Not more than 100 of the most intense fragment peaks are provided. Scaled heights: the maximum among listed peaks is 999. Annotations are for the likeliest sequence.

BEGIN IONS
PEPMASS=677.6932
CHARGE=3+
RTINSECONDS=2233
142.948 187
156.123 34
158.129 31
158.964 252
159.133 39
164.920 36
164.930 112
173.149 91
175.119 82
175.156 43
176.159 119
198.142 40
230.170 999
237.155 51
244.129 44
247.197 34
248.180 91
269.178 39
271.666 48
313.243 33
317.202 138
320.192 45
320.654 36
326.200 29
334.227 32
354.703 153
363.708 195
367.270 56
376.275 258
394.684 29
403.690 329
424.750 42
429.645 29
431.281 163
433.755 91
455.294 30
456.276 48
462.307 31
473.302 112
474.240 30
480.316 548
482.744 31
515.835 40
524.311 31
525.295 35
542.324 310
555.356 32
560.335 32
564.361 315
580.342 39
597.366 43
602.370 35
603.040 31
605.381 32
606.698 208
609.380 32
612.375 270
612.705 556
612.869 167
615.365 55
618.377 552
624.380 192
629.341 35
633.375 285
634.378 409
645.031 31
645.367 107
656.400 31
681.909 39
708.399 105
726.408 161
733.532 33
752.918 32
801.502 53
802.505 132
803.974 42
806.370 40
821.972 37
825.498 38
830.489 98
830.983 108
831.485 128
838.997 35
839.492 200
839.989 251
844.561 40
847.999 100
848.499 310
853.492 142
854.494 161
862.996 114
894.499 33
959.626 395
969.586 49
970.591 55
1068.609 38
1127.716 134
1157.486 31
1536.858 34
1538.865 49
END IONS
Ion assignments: 230.17: tag ion, 237.16: b2^2+, 271.67: b3-98^2+, 317.20: b1, 320.19: b4-98^2+, 320.65: b3^2+, 367.27: y2^2+, 376.28: y1, 403.69: b5-98^2+, 455.29: b2-18, 456.28: b2-17, 473.30: b2, 480.32: y4^2+, 515.84: y5^2+, 542.32: b3-98, 555.36: y6-18^2+, 564.36: y6^2+, 645.03: p-98^3+, 733.53: y2, 806.37: b5-98, 844.56: y3-18, 959.63: y4, 1127.72: y6
Best candidate: [+229.1629]-SRS[+79.9663]PS[+79.9663]PAPEK[+229.1629]K[+229.1629], probability 0.99
Elemental formula: C74[13C]12H148N19[15N]3O29P2
Calculated mass: 2030.0571 Da
Share of listed intensity explained: 34%
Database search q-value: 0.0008
Neutral mass: 2030.058 Da

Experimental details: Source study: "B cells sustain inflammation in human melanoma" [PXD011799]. Sample source (organism): Homo sapiens. The study asks how melanoma-secreted factors change tumor-associated and peripheral blood B cells. EBV-immortalized B cells from melanoma patients were cultured in autologous melanoma-conditioned medium or control (mock) medium and profiled by TMT-labelled proteomics and phosphoproteomics alongside RNA-seq. Recorded for this sample: material: EBV-immortalized B cells (peripheral blood and tumor-associated); extract: TiO2 phosphopeptide enrichment; fraction: 9. Peptides were generated by digestion with trypsin. Acquired on Orbitrap Fusion Lumos with HCD.